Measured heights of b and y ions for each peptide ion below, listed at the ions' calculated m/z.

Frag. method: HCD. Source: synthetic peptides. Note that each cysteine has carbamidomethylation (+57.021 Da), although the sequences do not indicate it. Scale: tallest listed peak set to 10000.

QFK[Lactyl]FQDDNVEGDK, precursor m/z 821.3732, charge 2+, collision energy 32
147.113 : 10000 "y1" / 262.140 : 760 "y2" / 319.161 : 2316 "y3" / 448.204 : 3535 "y4" / 476.250 : 2527 "b3" / 547.272 : 1504 "y5"
623.319 : 714 "b4" / 661.315 : 888 "y6" / 662.296 : 323 "b10(2+)" / 690.807 : 167 "b11(2+)" / 751.377 : 340 "b5" / 776.342 : 829 "y7"
866.404 : 623 "b6" / 891.369 : 3369 "y8" / 981.431 : 867 "b7" / 1019.428 : 1525 "y9" / 1166.496 : 2937 "y10" / 1366.612 : 482 "y11"
1513.681 : 443 "y12"

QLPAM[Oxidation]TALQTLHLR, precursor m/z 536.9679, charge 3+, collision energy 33
175.119 : 2654 "y1" / 213.135 : 983 "y3(2+)" / 242.150 : 3108 "b2" / 269.677 : 515 "y4(2+)" / 288.203 : 2769 "y2" / 320.200 : 771 "y5(2+)"
339.203 : 299 "b3" / 384.230 : 562 "y6(2+)" / 410.240 : 169 "b4" / 425.262 : 6709 "y3" / 440.772 : 1017 "y7(2+)" / 476.290 : 721 "y8(2+)"
526.814 : 1293 "y9(2+)" / 538.346 : 4089 "y4" / 557.275 : 216 "b5" / 600.332 : 1830 "y10(2+)" / 635.850 : 1375 "y11(2+)" / 639.394 : 9673 "y5"
658.323 : 296 "b6" / 684.377 : 4744 "y12(2+)" / 729.360 : 883 "b7" / 740.919 : 159 "y13(2+)" / 767.452 : 10000 "y6" / 880.536 : 8267 "y7"
951.573 : 4199 "y8" / 1052.621 : 5103 "y9" / 1199.656 : 853 "y10" / 1270.694 : 414 "y11"

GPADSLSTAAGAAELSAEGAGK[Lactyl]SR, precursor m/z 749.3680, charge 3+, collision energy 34
155.081 : 818 "b2" / 175.119 : 2515 "y1" / 226.119 : 723 "b3" / 262.151 : 1774 "y2" / 341.146 : 1497 "b4" / 424.217 : 305 "y8(2+)"
428.178 : 386 "b5" / 462.267 : 889 "y3" / 519.289 : 4260 "y4" / 541.262 : 1007 "b6" / 590.326 : 2069 "y5" / 647.347 : 10000 "y6"
776.390 : 5425 "y7" / 800.378 : 1471 "b9" / 847.427 : 4907 "y8" / 853.421 : 757 "y18(2+)" / 871.416 : 3235 "b10" / 928.437 : 1503 "b11"
934.459 : 7593 "y9" / 999.474 : 1597 "b12" / 1047.543 : 2629 "y10" / 1070.511 : 814 "b13" / 1176.585 : 972 "y11" / 1199.554 : 1815 "b14"
1247.623 : 558 "y12"

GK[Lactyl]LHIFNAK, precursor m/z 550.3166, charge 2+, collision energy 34
147.113 : 4702 "y1" / 218.150 : 3135 "y2" / 240.134 : 466 "y4(2+)" / 258.145 : 10000 "b2" / 332.193 : 2336 "y3" / 365.206 : 2844 "y6(2+)"
371.229 : 1746 "b3" / 421.748 : 2064 "y7(2+)" / 477.264 : 417 "b8(2+)" / 479.261 : 6460 "y4" / 508.288 : 4094 "b4" / 521.806 : 1247 "y8(2+)"
592.345 : 4880 "y5" / 621.372 : 2629 "b5" / 729.404 : 7441 "y6" / 768.440 : 1874 "b6" / 842.488 : 4768 "y7" / 882.483 : 2119 "b7"
953.520 : 1859 "b8"